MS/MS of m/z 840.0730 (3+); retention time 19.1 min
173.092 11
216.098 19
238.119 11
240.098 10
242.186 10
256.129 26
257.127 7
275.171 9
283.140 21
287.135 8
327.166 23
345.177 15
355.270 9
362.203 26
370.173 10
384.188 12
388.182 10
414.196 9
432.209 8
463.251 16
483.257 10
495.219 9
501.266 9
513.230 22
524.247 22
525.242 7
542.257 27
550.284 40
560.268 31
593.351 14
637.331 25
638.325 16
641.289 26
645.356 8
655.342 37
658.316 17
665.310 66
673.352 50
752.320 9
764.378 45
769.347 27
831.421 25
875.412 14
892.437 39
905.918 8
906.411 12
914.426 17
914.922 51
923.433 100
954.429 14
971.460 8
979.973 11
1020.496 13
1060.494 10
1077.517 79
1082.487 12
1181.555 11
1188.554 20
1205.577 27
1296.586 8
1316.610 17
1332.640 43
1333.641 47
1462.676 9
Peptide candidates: {"ATTASQIPANTEQQGQQVDSTSQK": 0.99}
Chemical formula: C101H168N32O43; Monoisotopic mass: 2517.1943 Da; Precursor error: +1.1 ppm; Organism: Photorhabdus laumondii; Order not shown by the fragments: A1-T2, T3-A4, P8-T11, Q23-K24
What each peak is: y2 +QK 275.171, y3 +S 362.203, y4 +T 463.251, y5 +S 550.284, y6 +D 665.310, y7 +V 764.378, y8 +Q 892.437, y9 +Q 1020.496, y10 +G 1077.517, y11 +Q 1205.577, y12 +Q 1333.641, y13 +E 1462.676, y17^2 923.433, y18^2 +I 979.973, b2 +AT 173.092, b4 +TA 345.177, b5 +S 432.209, b6 +Q 560.268, b7 +I 673.352, y8-NH3 875.412, y10-NH3 1060.494, y11-NH3 1188.554, y12-NH3 1316.610, y12-H2O^2 658.316, y17-H2O^2 914.426, y17-NH3^2 914.922, y18-NH3^2 971.460, b3-H2O 256.129, b4-H2O 327.166, b5-H2O 414.196, b6-H2O 542.257, b7-H2O 655.342, a7 645.356, internal SQ 216.098, internal QQ 257.127, internal PAN 283.140, internal ASQ 287.135, internal PANT 384.188, internal TASQ 388.182, internal PANTE 513.230, internal PANTEQ 641.289

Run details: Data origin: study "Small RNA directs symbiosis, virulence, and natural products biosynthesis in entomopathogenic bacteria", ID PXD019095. The sample material stems from Photorhabdus laumondii. Proteolytic enzyme: trypsin. Note that the instrument was Q Exactive.